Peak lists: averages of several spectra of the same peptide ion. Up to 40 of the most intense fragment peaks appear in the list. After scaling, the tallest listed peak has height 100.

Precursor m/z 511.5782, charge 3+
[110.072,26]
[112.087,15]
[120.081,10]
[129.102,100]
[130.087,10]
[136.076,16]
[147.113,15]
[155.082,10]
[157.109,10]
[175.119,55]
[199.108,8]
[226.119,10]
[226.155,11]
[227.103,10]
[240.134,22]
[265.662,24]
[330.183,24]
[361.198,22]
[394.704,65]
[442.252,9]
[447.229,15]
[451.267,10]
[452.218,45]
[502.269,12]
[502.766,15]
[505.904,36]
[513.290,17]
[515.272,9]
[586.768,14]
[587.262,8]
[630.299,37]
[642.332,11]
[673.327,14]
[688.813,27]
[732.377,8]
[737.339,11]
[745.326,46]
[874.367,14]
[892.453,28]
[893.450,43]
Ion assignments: y1 175.12, y4²⁺ 265.66, y5²⁺ 330.18, y6²⁺ 394.70, y7²⁺ 452.22, y10²⁺ 586.77, y12²⁺ 688.81, b3 361.20, b5 515.27, b6 630.30, b7 745.33, b8 874.37, y1-H2O 157.11, y3-NH3 442.25, y4-NH3 513.29, y5-NH3 642.33, parent-NH3³⁺ 505.90, internal PG 155.08, Imm-R-NH3 112.09, Imm-F 120.08, y10²⁺ isotope 587.26
Leading candidate: RGFPGDDEEAQRR (secure, 99%)
Mods: none | Calculated monoisotopic mass: 1531.7128 Da | Intensity explained: 57% | Bonds covered: 8 of 12 | Organism: Escherichia coli | Order not fixed by the main ion series: G2-F3, P4-G5, A10-R12

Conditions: The sample originates from Escherichia coli. Precursor fragmentation: HCD.